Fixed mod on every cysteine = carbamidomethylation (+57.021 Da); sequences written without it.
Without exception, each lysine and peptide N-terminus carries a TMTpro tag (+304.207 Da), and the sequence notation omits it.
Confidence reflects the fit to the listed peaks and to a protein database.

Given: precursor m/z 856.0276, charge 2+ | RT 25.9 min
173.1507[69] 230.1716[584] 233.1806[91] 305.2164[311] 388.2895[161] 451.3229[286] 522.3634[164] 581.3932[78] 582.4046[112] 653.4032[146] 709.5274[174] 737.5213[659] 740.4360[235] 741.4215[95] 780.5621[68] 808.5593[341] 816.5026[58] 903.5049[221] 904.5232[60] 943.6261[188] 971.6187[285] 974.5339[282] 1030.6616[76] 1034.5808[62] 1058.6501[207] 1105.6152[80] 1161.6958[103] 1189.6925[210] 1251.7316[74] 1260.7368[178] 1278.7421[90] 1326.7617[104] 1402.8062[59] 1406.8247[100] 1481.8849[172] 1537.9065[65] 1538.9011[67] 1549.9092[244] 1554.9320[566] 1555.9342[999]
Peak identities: {"451.32": "y1", "522.36": "y2", "653.40": "y3", "740.44": "y4", "903.50": "y5", "974.53": "y6", "737.52": "b1", "808.56": "b2", "971.62": "b3", "1058.65": "b4", "1189.69": "b5", "1260.74": "b6", "709.53": "a1", "780.56": "a2", "943.63": "a3", "1030.66": "a4", "1161.70": "a5", "305.22": "intact tag"}
Possible peptides:
#1 KAYSMAK (very strong)
Chemical formula: C59[13C]21H134N12[15N]6O19S
Calculated monoisotopic mass: 1710.0320 Da
Precursor mass error: +5.1 ppm
Share of listed intensity explained: 51%
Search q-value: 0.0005
Protein: Profilin-2 (Pfn2, Q9JJV2)
Location: 127-133
Neutral mass: 1710.041 Da
Residues the ladder does not order: none

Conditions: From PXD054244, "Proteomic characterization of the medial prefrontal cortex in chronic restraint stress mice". The sample derives from Mus musculus. Sample details: material: medial prefrontal cortex. Proteins were digested with trypsin. Acquired on Orbitrap Fusion Lumos.